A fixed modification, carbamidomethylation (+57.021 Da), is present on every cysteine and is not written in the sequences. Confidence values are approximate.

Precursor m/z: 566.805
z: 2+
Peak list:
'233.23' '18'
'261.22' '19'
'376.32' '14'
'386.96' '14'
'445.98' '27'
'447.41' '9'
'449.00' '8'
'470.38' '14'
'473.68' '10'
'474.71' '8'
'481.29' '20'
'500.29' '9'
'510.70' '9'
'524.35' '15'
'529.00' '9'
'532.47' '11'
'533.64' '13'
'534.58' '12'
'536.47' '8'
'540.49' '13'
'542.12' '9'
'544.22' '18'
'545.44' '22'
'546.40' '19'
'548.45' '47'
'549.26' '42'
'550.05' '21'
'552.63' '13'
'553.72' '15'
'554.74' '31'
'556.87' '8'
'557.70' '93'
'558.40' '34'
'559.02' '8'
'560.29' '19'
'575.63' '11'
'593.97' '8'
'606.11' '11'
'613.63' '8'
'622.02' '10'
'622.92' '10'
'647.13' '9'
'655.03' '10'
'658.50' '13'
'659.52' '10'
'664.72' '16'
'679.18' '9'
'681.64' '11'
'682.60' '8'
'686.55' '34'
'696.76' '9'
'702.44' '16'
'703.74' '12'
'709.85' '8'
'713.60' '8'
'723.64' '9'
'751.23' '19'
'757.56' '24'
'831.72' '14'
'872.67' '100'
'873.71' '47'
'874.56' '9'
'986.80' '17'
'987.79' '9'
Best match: IFDADPSVLR, 95%
Modified residues: none; Bonds covered: 3 of 9; Measured neutral mass: 1131.595 Da
Annotation:
a2: 233.23
b2: 261.22
b3: 376.32
b4: 447.41
p-H2O++: 557.70
y6: 686.55
y7: 757.56
y8: 872.67
y8 isotope: 873.71

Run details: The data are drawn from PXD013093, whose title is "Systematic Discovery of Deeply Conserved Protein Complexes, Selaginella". Source organism: Selaginella moellendorffii. Experimental condition: run type: fraction series; material: green tissue; extract: native protein extract, size exclusion chromatography; fraction: SEC fraction 30. The protease used was trypsin. The instrument in this experiment was Orbitrap Fusion Lumos. Low-resolution MS/MS; allow 0.5 m/z on fragment masses.